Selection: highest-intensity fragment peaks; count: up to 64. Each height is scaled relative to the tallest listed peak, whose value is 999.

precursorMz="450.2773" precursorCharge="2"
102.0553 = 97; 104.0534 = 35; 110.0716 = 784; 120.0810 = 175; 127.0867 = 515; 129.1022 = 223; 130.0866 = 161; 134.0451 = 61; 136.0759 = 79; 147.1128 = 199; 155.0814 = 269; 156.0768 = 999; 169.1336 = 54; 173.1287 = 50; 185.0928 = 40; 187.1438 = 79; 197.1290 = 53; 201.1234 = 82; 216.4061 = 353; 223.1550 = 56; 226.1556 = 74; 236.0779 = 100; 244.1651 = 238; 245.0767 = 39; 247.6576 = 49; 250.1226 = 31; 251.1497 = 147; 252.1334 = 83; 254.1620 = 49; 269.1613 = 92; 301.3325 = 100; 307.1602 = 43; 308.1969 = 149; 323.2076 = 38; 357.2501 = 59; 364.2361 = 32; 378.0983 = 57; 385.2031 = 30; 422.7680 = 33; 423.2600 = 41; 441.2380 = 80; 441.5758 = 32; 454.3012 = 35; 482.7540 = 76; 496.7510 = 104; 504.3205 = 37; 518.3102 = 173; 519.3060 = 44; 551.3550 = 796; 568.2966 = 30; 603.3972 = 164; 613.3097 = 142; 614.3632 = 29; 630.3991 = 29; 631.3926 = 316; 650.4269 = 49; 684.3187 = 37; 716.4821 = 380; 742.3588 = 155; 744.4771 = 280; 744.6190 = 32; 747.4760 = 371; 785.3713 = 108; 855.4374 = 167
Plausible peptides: {"RTIFLLH": "80%"}
Peak identities: 156.0768 -> y1+, 269.1613 -> y2+, 518.3102 -> b4+, 631.3926 -> b5+, 744.4771 -> b6+, 251.1497 -> y2-H2O+, 364.2361 -> y3-H2O+, 614.3632 -> b5-NH3+, 603.3972 -> a5+, 716.4821 -> a6+, 110.0716 -> Imm-H, 120.0810 -> Imm-F

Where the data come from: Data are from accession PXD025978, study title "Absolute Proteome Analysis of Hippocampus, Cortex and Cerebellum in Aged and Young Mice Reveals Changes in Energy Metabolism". The sample comes from Mus musculus. Sample details: strain: C57BL/10J; extract: SDS lysate, MED FASP LysC and trypsin digest. Digestion was done with trypsin. The instrument in this experiment was Q Exactive HF; ions were fragmented by HCD.